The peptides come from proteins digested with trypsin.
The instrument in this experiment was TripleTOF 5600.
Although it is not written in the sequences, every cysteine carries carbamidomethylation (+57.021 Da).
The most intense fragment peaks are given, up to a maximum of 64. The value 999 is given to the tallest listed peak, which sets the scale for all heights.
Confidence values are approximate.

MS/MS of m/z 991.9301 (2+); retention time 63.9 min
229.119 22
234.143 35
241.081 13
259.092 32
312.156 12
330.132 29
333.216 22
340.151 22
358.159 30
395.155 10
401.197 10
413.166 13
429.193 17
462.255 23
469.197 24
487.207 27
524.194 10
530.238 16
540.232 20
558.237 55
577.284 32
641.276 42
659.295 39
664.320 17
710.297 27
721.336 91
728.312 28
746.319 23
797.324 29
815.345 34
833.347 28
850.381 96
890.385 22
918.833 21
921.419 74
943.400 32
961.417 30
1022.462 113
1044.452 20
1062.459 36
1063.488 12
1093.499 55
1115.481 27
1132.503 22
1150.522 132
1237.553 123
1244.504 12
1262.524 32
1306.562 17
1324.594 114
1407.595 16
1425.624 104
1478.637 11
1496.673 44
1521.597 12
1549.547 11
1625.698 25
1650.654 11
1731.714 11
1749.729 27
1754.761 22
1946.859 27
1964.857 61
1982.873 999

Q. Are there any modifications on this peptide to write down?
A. Negative.

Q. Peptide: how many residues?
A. Length: 20 residues.

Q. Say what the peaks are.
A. 234.143 y_2; 333.216 y_3; 462.255 y_4; 577.284 y_5; 664.320 y_6; 721.336 y_7; 850.381 y_8; 921.419 y_9; 1022.462 y_10; 1093.499 y_11; 1150.522 y_12; 1237.553 y_13; 1324.594 y_14; 1425.624 y_15; 1496.673 y_16; 1625.698 y_17; 1754.761 y_18; 229.119 b_2; 358.159 b_3; 487.207 b_4; 558.237 b_5; 659.295 b_6; 746.319 b_7; 833.347 b_8; 890.385 b_9; 961.417 b_10; 1062.459 b_11; 1262.524 b_13; 1521.597 b_16; 1650.654 b_17; 1749.729 b_18; 1132.503 y_12-H2O; 1306.562 y_14-H2O; 1478.637 y_16-H2O; 340.151 b_3-H2O; 469.197 b_4-H2O; 540.232 b_5-H2O; 641.276 b_6-H2O; 728.312 b_7-H2O; 815.345 b_8-H2O; 943.400 b_10-H2O; 1044.452 b_11-H2O; 1115.481 b_12-H2O; 1244.504 b_13-H2O; 1731.714 b_18-H2O; 1982.873 p; 241.081 EE-H2O internal; 259.092 EE internal; 330.132 EEA internal

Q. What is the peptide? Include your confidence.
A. EVEEATSSGATAEGSDEVSK
Chance of being right: 90%

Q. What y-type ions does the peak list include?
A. y2, y3, y4, y5, y6, y7, y8, y9, y10, y11, y12, y13, y14, y15, y16, y17 and y18.

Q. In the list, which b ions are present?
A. b2, b3, b4, b5, b6, b7, b8, b9, b10, b11, b13, b16, b17 and b18.

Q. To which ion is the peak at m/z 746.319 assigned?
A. Peak m/z 746.319 -> b_7: the first 7 residues (EVEEATS), charge 1+.